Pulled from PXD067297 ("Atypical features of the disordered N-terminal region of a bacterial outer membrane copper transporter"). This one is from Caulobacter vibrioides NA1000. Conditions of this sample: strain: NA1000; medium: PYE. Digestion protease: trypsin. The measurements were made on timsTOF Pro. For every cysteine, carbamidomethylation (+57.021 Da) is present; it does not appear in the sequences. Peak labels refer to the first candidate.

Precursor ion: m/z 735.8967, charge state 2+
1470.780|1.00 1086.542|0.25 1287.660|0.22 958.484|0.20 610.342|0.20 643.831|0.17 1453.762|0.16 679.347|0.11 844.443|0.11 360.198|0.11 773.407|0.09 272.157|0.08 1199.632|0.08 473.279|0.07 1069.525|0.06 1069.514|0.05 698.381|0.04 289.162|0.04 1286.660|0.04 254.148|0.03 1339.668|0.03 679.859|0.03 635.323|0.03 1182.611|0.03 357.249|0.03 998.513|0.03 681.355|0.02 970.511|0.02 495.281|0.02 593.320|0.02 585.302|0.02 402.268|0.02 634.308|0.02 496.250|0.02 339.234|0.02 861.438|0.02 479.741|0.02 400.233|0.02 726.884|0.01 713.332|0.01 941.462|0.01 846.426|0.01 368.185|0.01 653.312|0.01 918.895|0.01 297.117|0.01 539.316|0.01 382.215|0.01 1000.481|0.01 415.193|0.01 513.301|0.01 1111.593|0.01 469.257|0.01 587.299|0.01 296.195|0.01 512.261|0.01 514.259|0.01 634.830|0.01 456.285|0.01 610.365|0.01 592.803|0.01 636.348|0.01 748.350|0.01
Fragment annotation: {"254.15": "b3-H2O", "272.16": "b3", "289.16": "y2", "360.20": "y3", "473.28": "y4", "479.74": "y8++", "513.30": "b5", "593.32": "y5-NH3", "610.34": "y5", "634.83": "y11-H2O++", "635.32": "y11-NH3++", "643.83": "y11++", "679.35": "y12++", "681.36": "b7-NH3", "698.38": "b7", "726.88": "p-H2O++", "773.41": "y6", "844.44": "y7", "861.44": "b8", "941.46": "y8-NH3", "958.48": "y8", "970.51": "a9", "998.51": "b9", "1069.51": "y9-NH3", "1086.54": "y9", "1111.59": "b10", "1182.61": "b11", "1199.63": "y10", "1286.66": "y11", "1339.67": "y12-H2O", "1470.78": "p"}
Peptide call: IASIQNAYHLANR [99%]
Molecular formula: C64H103N21O19
Intensity explained: 77%
Bond coverage: 11 of 12
Protein: Tas protein (CCNA_03777, A0A0H3CEA3)
Organism: Caulobacter vibrioides
Neutral mass: 1469.779 Da